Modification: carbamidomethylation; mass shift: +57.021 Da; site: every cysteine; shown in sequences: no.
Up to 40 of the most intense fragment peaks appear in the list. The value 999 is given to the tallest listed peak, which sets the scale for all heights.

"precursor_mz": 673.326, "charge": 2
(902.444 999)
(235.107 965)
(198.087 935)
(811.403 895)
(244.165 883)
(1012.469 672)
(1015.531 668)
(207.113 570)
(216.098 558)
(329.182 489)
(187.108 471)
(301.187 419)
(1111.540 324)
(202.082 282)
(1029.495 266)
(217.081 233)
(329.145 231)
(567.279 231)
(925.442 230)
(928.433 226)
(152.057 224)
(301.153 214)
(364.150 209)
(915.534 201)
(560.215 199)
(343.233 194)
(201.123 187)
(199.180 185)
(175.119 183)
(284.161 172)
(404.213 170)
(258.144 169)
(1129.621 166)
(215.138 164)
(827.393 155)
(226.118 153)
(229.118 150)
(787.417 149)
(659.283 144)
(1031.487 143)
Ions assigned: 207.113 is a2 | 235.107 is b2 | 258.144 is y2-H2O | 301.153 is internal VSN | 329.182 is y3-H2O | 404.213 is y4 | 567.279 is y5 | 811.403 is y7 | 925.442 is y8 | 1012.469 is y9 | 1111.540 is y10
Interpretation: YAVSNPFYGAEK
Assignment confidence: 99%
Intensity explained: 35%; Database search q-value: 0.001; Peptide ends: one end was not made by the enzyme; Stretches of unproven order: Y1-A2, P6-F7, G9-K12

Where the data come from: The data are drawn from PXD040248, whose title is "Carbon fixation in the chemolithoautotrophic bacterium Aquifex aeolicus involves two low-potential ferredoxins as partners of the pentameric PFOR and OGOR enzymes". The material is from Aquifex aeolicus. The protease used was trypsin. The spectra come from Q Exactive, and fragmentation was by HCD.